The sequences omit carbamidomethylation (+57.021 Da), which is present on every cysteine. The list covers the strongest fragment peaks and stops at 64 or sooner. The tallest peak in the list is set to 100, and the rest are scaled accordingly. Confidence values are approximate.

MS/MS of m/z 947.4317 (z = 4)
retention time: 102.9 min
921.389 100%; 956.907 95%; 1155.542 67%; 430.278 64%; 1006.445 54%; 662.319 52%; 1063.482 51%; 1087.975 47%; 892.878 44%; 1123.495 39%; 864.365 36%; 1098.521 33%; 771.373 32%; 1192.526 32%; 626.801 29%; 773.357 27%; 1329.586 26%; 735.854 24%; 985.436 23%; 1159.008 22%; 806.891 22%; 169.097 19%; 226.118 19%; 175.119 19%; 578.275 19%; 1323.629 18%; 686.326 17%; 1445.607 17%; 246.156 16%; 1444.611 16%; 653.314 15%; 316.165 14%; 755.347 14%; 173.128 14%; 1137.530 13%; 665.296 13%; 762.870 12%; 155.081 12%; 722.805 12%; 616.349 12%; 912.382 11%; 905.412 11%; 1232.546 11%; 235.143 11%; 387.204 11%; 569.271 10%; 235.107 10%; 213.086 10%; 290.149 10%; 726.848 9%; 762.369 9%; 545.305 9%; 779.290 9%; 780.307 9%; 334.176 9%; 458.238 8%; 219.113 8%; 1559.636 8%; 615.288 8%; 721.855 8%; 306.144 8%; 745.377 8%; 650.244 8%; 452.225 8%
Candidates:
* TVGGHYASPDLGPAFAAYVAGGPADDHEGTCEADAIAR, 99%
Molecular formula: C163H240N46O57S
Calculated monoisotopic mass: 3785.7016 Da
Share of listed intensity explained: 92%
Backbone bonds with an ion: 27 of 37
Precursor neutral mass: 3785.698 Da
Residues whose order the peaks leave open: T1-H5, P9-D10, Y18-V19, P23-A24, G29-T30, E32-A33, A35-I36
Assigned peaks:
155.081 → int(GP)
169.097 → int(PA)
173.128 → a2
175.119 → y1
213.086 → int(PD)
219.113 → int(AF)
226.118 → int(GPA)
235.107 → int(YA)
246.156 → y2
290.149 → int(AFA)
306.144 → int(AAY)
316.165 → int(PAF)
334.176 → int(AYV)
387.204 → int(PAFA)
430.278 → y4
452.225 → b5
458.238 → int(PAFAA)
545.305 → y5
569.271 → b12-H2O(2+)
578.275 → b12(2+)
615.288 → b6
626.801 → b13(2+)
653.314 → b14-H2O(2+)
662.319 → b14(2+)
665.296 → y12(2+)
686.326 → b7
722.805 → y13(2+)
726.848 → b15-H2O(2+)
735.854 → b15(2+)
745.377 → y7
755.347 → b8-H2O
762.369 → b16-H2O(2+)
762.870 → b16-H2O(2+)+i
771.373 → b16(2+)
773.357 → b8
806.891 → b17(2+)
864.365 → y16(2+)
892.878 → y17(2+)
905.412 → y8
912.382 → y18-H2O(2+)
921.389 → y18(2+)
956.907 → y19(2+)
985.436 → b10
1063.482 → y10
1087.975 → y21(2+)
1098.521 → b11
1123.495 → y22(2+)
1137.530 → b12-H2O
1155.542 → b12
1159.008 → y23(2+)
1192.526 → y11
1232.546 → y24(2+)
1323.629 → b14
1329.586 → y12
1444.611 → y13
1445.607 → y13+i
1559.636 → y14

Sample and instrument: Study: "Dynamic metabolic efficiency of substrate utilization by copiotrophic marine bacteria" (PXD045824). Species in the dataset: Alteromonas macleodii and Ruegeria pomeroyi DSS-3. The digest was prepared with trypsin. Instrument | Orbitrap Fusion.